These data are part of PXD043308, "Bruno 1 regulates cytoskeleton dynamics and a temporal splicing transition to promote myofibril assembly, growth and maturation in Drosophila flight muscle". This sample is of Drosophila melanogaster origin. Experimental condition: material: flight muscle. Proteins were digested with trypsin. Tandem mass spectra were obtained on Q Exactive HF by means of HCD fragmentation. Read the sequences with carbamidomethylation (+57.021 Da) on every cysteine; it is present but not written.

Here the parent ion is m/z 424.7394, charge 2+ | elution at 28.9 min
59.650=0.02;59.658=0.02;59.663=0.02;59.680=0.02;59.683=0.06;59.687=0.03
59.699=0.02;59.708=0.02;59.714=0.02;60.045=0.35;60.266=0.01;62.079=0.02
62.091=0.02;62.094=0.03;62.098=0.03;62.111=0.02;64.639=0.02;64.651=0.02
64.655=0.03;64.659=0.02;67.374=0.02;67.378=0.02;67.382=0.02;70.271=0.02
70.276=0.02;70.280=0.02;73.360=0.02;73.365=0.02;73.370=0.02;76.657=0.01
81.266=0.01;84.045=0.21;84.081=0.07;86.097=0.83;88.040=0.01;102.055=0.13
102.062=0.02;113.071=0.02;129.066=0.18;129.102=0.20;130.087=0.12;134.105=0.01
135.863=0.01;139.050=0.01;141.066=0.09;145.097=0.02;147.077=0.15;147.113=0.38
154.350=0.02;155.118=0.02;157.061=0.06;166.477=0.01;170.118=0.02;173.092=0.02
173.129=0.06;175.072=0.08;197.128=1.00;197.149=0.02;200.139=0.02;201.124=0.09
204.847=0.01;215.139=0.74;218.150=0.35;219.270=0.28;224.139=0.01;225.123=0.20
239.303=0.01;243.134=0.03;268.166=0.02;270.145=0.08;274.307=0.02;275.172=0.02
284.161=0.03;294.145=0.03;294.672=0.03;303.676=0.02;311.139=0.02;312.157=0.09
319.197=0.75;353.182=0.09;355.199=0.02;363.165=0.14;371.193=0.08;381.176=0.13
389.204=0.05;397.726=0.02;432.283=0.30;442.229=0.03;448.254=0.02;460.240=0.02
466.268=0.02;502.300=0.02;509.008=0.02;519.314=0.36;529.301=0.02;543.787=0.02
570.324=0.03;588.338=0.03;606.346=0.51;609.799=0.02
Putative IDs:
- ELSSITAK (99%)
Mods: none
Chemical formula: C36H65N9O14
Theoretical neutral mass: 847.4651 Da
Mass error: -1.0 ppm
Intensity explained: 65%
Bonds covered: 6 of 7
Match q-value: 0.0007
Precursor neutral mass: 847.464 Da
Fragment ions:
S immonium	60.045
E-18 immonium	84.045
K-17 immonium	84.081
L/I immonium	86.097
a1	102.055
y1-18	129.102
y1-17	130.087
internal TA-28	145.097
internal SS-28	147.077
y1	147.113
internal SS-18	157.061
internal TA	173.092
internal SS	175.072
y2-18	200.139
y2-17	201.124
a2	215.139
y2	218.150
b2-18	225.123
b2	243.134
y6-18(2+)	294.672
y6(2+)	303.676
b3-18	312.157
y3	319.197
internal SSIT	389.204
y4	432.283
y5	519.314
y6-18	588.338
y6	606.346